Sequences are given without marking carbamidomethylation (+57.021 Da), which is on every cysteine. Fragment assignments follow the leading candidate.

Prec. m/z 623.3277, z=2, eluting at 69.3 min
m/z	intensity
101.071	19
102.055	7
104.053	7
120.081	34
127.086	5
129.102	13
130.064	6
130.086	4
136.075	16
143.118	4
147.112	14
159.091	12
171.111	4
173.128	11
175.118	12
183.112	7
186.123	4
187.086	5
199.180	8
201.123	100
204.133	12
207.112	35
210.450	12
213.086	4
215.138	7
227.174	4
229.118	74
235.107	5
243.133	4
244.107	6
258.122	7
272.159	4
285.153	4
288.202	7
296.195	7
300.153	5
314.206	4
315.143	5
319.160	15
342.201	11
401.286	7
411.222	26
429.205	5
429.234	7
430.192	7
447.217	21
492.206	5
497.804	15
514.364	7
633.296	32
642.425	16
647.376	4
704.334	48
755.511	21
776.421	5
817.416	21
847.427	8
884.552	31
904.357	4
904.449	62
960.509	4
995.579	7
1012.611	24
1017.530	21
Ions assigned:
m/z 147.112: y1 +K
m/z 204.133: y2 +G
m/z 319.160: y3 +D
m/z 447.217: y4 +Q
m/z 633.296: y5 +W
m/z 704.334: y6 +A
m/z 817.416: y7 +I
m/z 904.449: y8 +S
m/z 1017.530: y9 +L
m/z 229.118: b2 +DL
m/z 342.201: b3 +L
m/z 429.234: b4 +S
m/z 129.102: y1-H2O
m/z 130.086: y1-NH3
m/z 186.123: y2-H2O
m/z 429.205: y4-H2O
m/z 430.192: y4-NH3
m/z 411.222: b4-H2O
m/z 201.123: a2
m/z 314.206: a3
m/z 199.180: internal LL-CO
m/z 227.174: internal LL
m/z 258.122: internal AW
m/z 272.159: internal SIA
m/z 315.143: internal WQ
m/z 101.071: immonium Q
m/z 159.091: immonium W
First choice: DLLSIAWQDGK [99%]
Calculated mass: 1244.6401 Da
Error: +0.6 ppm
Intensity explained: 60%
Backbone bonds with an ion: 9 of 10
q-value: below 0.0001
Observed mass: 1244.641 Da

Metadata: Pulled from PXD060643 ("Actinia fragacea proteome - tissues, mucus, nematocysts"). The sample originates from Actinia fragacea. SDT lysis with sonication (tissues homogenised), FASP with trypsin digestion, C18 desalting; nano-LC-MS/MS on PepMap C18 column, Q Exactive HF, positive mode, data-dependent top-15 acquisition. Conditions of this sample: material: nematocysts; extract: SDT buffer protein extract, trypsin digest. For digestion, trypsin was used. Mass spectrometer: Q Exactive HF.